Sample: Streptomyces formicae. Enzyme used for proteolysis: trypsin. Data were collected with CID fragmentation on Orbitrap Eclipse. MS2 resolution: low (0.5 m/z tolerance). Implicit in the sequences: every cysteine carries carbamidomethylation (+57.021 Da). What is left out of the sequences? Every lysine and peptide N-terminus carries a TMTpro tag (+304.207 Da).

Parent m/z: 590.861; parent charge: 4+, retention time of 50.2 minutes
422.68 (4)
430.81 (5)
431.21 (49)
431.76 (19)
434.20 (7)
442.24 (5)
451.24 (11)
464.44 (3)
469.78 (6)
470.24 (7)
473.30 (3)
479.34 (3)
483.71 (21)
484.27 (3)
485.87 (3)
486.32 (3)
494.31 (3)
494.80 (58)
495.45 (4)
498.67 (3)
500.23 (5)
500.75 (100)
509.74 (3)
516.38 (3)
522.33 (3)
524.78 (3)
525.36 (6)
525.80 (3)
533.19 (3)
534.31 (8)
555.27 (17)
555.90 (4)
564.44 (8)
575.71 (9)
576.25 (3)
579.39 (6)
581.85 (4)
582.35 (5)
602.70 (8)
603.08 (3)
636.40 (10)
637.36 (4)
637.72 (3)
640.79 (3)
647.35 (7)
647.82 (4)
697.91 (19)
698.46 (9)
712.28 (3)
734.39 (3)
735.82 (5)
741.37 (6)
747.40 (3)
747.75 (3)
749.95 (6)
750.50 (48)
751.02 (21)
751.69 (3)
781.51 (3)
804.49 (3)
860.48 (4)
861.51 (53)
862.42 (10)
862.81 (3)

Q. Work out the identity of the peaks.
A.
m/z 442.24: b1
m/z 451.24: y1
m/z 483.71: b6^2+
m/z 500.75: b8^3+
m/z 522.33: y2
m/z 534.31: b7^2+
m/z 555.27: b2
m/z 575.71: b10^3+
m/z 579.39: y3
m/z 636.40: y4
m/z 637.36: y4 13C
m/z 697.91: y8^2+
m/z 750.50: b8^2+
m/z 861.51: y6
m/z 862.42: y6 13C

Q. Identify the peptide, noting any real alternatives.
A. HLPTNVTKPQGGAK (near certain)

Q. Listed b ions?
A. b1, b2, b6, b7, b8 and b10.

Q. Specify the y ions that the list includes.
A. y1, y2, y3, y4, y6 and y8.

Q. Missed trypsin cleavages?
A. No missed cleavages.